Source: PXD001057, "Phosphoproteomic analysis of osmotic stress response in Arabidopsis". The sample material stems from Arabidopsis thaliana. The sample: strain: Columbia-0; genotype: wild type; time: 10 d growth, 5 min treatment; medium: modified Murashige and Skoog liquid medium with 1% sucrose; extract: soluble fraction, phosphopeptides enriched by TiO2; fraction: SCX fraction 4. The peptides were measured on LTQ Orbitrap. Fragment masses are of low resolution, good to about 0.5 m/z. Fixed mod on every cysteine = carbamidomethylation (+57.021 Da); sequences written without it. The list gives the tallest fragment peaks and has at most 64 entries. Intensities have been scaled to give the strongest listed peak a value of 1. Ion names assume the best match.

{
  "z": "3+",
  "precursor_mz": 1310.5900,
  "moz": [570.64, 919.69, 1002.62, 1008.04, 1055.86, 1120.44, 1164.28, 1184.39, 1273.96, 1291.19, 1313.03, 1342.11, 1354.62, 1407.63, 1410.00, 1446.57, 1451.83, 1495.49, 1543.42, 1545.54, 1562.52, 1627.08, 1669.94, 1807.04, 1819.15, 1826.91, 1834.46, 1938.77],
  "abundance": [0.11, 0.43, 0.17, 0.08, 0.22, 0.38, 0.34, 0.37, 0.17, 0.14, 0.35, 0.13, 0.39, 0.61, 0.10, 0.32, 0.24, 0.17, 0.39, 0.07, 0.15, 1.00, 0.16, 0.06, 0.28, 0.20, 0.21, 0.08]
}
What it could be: no reliable match
Observed mass: 3928.748 Da